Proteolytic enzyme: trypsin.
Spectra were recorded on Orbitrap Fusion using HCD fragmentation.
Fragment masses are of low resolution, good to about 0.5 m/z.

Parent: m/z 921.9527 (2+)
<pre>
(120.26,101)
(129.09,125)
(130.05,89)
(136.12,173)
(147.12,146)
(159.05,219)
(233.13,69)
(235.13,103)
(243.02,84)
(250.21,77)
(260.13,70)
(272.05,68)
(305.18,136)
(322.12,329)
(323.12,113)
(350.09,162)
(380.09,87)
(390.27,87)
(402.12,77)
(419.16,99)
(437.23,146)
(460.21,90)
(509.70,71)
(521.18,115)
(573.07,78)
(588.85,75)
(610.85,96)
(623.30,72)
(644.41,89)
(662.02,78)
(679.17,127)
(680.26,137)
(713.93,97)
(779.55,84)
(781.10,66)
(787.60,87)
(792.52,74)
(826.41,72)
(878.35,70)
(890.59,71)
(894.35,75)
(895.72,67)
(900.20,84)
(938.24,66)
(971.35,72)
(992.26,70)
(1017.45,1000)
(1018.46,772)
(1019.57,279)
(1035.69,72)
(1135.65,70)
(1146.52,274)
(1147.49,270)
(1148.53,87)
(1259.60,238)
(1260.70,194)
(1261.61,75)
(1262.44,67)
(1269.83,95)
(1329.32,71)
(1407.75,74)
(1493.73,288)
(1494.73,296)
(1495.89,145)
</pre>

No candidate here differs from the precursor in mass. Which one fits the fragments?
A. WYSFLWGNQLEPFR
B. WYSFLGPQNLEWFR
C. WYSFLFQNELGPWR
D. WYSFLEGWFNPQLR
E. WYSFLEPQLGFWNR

E

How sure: very high, 99%
Annotation:
1017.45 y8
1018.46 y8 isotope
322.12 a2
1494.73 y12 isotope
1493.73 y12
1146.52 y9
1259.60 y10
1260.70 y10 isotope
136.12 Imm-Y
350.09 b2
437.23 b3
680.26 b5-NH3
679.17 y5 or b5-H2O
419.16 b3-H2O
792.52 y6
826.41 b6
509.70 y8++
272.05 y2-NH3